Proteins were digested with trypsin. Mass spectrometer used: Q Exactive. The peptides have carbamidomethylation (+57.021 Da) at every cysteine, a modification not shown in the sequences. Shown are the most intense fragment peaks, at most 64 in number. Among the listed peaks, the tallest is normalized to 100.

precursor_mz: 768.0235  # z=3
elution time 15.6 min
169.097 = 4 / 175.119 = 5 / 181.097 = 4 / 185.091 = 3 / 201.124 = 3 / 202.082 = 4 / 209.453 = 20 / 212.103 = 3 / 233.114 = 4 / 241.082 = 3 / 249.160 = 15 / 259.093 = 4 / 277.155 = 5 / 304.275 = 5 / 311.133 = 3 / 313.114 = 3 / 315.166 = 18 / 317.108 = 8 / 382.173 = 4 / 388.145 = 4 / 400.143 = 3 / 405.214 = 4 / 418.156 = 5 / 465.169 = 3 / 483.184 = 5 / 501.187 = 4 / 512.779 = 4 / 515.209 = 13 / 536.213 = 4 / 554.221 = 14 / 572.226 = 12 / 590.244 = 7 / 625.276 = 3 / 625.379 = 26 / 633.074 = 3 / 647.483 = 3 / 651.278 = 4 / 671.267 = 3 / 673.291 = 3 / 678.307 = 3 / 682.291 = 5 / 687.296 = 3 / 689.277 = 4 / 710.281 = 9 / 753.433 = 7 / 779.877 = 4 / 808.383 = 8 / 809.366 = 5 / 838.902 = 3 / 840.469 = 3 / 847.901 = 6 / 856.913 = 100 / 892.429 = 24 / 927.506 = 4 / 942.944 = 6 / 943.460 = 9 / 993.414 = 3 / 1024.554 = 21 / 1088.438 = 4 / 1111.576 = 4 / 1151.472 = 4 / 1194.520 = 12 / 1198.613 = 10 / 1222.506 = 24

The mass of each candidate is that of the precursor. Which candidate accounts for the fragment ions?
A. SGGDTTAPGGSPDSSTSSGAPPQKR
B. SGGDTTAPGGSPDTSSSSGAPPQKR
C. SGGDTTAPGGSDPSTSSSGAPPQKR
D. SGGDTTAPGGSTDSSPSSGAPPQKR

Select D (SGGDTTAPGGSTDSSPSSGAPPQKR). Per candidate, the matched b and y ions number 15 for A, 15 for B, 15 for C and 19 for D.

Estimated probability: 0.99
Matched peaks: 856.913 -> y18^2 | 625.379 -> y5 | 892.429 -> y19^2 | 1024.554 -> y10 | 515.209 -> internal PGGSTD | 572.226 -> b7-H2O | 1198.613 -> y12 | 808.383 -> y17^2 | 317.108 -> b4 | 753.433 -> y7 | 590.244 -> b7 | 847.901 -> y18-H2O^2 | 942.944 -> y20^2 | 175.119 -> y1 | 418.156 -> b5 | 1111.576 -> y11 | 512.779 -> y10^2 | 202.082 -> b3 | 501.187 -> b6-H2O | 779.877 -> y16^2 | 169.097 -> internal AP | 927.506 -> y9 | 400.143 -> b5-H2O | 840.469 -> y8 | 687.296 -> b8 | 185.091 -> internal SP | 212.103 -> internal PGG